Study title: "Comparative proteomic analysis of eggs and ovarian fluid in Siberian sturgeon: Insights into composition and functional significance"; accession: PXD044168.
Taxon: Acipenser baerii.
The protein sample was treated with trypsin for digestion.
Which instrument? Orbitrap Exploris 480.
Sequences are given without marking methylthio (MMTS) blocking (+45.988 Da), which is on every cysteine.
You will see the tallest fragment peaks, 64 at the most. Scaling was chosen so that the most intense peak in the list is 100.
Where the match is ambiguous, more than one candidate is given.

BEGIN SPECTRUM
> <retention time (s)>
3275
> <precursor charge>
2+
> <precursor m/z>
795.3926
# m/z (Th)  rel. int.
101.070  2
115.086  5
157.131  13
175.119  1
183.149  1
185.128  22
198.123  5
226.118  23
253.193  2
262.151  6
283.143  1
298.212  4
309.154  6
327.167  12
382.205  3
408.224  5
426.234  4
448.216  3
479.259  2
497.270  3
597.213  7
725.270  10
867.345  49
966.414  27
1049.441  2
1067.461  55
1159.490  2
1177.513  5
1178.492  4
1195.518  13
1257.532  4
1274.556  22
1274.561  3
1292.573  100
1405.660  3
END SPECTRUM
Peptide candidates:
1) ALLPQTVAAQCGESR | 99%
Chemical formula: C65H112N20O22S2
Calculated mass: 1588.7701 Da
Matched intensity: 89%
Backbone bonds with an ion: 11 of 14
Stretches of unproven order: A1-L2, G12-E13
Ion assignments: Q immonium 101.070; a2 157.131; y1 175.119; b2 185.128; int PQ-CO 198.123; int PQ 226.118; y2 262.151; b3 298.212; int PQT-H2O 309.154; int PQT 327.167; int PQTV 426.234; y4 448.216; int PQTVA 497.270; y5 597.213; y6 725.270; y8 867.345; y9 966.414; y10-H2O 1049.441; y10 1067.461; y11-H2O 1177.513; y11-NH3 1178.492; y11 1195.518; y12-H2O 1274.561; y12 1292.573; y13 1405.660